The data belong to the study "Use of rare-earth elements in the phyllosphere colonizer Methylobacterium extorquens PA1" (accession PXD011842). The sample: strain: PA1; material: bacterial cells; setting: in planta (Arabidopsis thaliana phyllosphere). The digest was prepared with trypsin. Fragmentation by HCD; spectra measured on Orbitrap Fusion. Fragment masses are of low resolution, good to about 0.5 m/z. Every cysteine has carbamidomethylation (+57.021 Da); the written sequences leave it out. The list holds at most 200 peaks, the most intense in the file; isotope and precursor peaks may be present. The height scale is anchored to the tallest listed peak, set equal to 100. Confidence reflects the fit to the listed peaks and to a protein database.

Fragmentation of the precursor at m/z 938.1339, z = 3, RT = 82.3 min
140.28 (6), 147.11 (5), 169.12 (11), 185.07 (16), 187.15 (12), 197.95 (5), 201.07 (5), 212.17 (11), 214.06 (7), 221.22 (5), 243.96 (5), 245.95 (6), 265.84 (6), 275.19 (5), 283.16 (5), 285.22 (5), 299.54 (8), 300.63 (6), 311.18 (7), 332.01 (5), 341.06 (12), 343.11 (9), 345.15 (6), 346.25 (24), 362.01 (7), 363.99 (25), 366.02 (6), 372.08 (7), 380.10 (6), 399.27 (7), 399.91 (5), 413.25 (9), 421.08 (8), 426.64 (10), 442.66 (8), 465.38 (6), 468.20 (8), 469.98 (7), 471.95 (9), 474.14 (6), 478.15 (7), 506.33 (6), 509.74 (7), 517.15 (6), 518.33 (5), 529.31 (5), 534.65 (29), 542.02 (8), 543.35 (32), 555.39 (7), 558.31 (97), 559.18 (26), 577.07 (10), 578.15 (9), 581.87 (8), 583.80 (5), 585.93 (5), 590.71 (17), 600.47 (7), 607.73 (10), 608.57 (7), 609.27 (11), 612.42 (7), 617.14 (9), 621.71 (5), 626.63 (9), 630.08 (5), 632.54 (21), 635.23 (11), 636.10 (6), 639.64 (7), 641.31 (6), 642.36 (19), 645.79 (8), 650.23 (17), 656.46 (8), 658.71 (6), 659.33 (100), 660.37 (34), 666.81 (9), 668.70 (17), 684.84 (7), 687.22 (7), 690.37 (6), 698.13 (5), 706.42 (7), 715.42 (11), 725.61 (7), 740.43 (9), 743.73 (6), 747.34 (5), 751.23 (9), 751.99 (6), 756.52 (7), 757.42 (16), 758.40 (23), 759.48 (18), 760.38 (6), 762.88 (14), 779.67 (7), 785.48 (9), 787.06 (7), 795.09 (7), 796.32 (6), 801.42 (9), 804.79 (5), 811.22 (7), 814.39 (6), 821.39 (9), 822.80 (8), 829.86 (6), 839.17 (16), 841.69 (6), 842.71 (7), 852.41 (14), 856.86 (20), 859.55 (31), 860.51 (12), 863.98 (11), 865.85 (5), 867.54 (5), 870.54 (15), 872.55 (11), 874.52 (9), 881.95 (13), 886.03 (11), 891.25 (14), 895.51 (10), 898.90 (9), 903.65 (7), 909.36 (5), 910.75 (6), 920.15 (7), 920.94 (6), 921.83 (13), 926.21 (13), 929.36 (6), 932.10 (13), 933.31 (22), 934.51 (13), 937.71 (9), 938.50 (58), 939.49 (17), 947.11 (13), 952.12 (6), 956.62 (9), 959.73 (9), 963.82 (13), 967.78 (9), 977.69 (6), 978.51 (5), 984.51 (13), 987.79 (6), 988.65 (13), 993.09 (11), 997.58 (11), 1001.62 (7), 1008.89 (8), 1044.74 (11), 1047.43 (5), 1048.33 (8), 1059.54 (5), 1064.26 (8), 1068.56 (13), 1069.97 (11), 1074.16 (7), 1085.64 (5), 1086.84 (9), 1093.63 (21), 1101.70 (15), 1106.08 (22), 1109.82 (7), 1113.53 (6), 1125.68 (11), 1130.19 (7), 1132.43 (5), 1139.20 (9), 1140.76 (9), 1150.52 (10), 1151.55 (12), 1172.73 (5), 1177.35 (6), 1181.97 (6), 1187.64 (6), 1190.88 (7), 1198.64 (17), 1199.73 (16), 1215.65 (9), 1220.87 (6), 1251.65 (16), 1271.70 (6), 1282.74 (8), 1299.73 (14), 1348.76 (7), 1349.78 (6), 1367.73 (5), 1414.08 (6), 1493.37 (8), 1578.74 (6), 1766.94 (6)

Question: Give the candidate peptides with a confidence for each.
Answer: ARMPSVDINTITFDTGSFTVTPDQAK - 0.99

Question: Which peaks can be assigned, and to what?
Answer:
  147.11 y1
  346.25 y3
  543.35 b5 or b10^2
  558.31 y5
  559.18 y5 iso1
  641.31 y6-H2O
  642.36 b6
  659.33 y6
  660.37 y6 iso1
  740.43 y7-H2O or b7-NH3
  757.42 b7 or y14^2
  758.40 y7
  859.55 y8
  870.54 b8
  984.51 b9
  1068.56 b10-NH3 or b20-H2O^2
  1085.64 b10
  1093.63 y10
  1150.52 y11
  1198.64 b11
  1251.65 y12
  1299.73 b12

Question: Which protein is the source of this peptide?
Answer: OmpA-like domain-containing protein (TK0001_0452, A0A2N9AI71), residues 597 to 622; number of other genes with the same peptide: 1.

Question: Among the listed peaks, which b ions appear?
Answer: b6, b8, b9, b10, b11 and b12.

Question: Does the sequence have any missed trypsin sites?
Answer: missed=1; after R2.

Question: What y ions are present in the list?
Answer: y1, y3, y5, y6, y7, y8, y10, y11 and y12.